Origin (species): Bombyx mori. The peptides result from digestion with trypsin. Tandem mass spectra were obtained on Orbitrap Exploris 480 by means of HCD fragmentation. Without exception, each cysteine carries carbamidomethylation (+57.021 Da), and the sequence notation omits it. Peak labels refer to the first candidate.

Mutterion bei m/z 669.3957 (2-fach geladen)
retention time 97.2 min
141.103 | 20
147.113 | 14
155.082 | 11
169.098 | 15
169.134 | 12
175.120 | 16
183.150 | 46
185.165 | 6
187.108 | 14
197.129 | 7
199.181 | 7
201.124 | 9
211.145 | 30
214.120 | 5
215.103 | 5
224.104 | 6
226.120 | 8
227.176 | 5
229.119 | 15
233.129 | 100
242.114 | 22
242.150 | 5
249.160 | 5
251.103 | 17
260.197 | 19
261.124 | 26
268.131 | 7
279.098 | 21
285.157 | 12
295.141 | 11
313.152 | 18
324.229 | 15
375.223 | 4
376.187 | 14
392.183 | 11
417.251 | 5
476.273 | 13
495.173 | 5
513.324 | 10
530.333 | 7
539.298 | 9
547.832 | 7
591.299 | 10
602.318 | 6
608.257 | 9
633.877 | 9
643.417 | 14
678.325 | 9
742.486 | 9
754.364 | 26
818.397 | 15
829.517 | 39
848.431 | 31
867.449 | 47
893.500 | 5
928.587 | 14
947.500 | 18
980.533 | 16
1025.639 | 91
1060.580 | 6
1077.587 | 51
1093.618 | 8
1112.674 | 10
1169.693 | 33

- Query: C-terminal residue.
  Residue: arginine (R).

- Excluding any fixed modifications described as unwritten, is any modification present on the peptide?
  Modifications to report: none.

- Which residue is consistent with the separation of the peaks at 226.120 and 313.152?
  That is a gap of 87.032, so it matches serine (S) (residue mass 87.032).

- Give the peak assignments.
  y_1 (175.120), y_3 (417.251), y_4 (530.333), y_5 (643.417), y_6 (742.486), y_7 (829.517), y_8 (928.587), y_9 (1025.639), y_9++ (513.324), y_10 (1112.674), y_11 (1169.693), y_12++ (633.877), b_2 (169.098), b_3 (226.120), b_4 (313.152), y_10-H2O++ (547.832), b_4-H2O (295.141), a_2 (141.103), a_4 (285.157), internal-PGS-H2O (224.104), internal-PGS (242.114)

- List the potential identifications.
  1. APGSPVSVLILER (0.99)

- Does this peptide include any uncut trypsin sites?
  There are none.

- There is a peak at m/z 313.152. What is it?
  The signal at m/z 313.152 corresponds to b_4, namely the first 4 residues (APGS), charge 1+.

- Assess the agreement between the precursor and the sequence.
  The deviation from the calculated m/z of 669.3930 is +4.0 ppm.

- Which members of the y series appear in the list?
  y1, y3, y4, y5, y6, y7, y8, y9, y10, y11 and y12.